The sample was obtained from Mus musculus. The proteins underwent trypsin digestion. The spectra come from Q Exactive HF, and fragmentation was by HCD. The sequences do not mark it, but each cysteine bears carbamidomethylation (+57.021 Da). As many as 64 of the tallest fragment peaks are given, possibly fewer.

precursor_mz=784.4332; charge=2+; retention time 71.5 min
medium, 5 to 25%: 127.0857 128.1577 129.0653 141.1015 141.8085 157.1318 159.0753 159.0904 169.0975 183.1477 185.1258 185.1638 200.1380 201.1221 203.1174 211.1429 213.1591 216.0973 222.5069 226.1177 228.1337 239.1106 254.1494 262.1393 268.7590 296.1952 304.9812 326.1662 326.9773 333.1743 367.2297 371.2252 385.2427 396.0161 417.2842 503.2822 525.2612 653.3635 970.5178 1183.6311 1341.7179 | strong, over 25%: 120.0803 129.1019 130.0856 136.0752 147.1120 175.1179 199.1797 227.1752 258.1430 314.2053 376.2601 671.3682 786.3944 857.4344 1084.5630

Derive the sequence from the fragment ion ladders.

The precursor at m/z 784.4332, charge 2+, has a neutral mass of 1566.852 Da.

y ladder from the C-terminus, baseline water + proton = 19.018:
y1 147.1120: +128.0942 = K
y2 262.1393: +115.0273 = D
y3 333.1743: +71.0350 = A
y5 503.2822: +170.1079 = a gap (could be A + V, or G + L/I, in either order)
y7 671.3682: +168.0860 = a gap (could be A + P, in either order)
y8 786.3944: +115.0262 = D
y9 857.4344: +71.0400 = A
y10 970.5178: +113.0834 = L/I
y11 1084.5630: +114.0452 = N
y12 1183.6311: +99.0681 = V
Step from the last y ion to MH+: 384.23 = an open gap

b series, reading in from the N-terminus, initial value a proton (1.007):
b2 227.1752: +226.1679 = perhaps L/I + L/I
b3 314.2053: +87.0301 = S
b4 385.2427: +71.0374 = A

These singly charged ions give only part of the sequence: (226.1679 Da)SAVNLAD(168.0860 Da)(170.1079 Da)ADK. Each L may be isoleucine.

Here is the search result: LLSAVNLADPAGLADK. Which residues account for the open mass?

Gap 226.1679 -> LL (226.168)
Gap 168.0860 -> PA (168.090)
Gap 170.1079 -> GL (170.106)
Its calculated mass is 1566.862 Da, and the precursor gives 1566.852.

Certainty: 99%
Fragment ions: 129.0653 is int. AG, 129.1019 is y1-H2O, 130.0856 is y1-NH3, 141.1015 is int. PA-CO, 147.1120 is y1, 159.0753 is int. SA, 169.0975 is int. PA, 199.1797 is a2, 200.1380 is int. NL-CO, 201.1221 is int. LS, 226.1177 is int. PAG, 227.1752 is b2, 228.1337 is int. NL, 258.1430 is int. SAV, 262.1393 is y2, 296.1952 is b3-H2O, 314.2053 is b3, 333.1743 is y3, 367.2297 is b4-H2O, 371.2252 is int. LSAV, 385.2427 is b4, 503.2822 is y5, 653.3635 is y7-H2O, 671.3682 is y7, 786.3944 is y8, 857.4344 is y9, 970.5178 is y10, 1084.5630 is y11, 1183.6311 is y12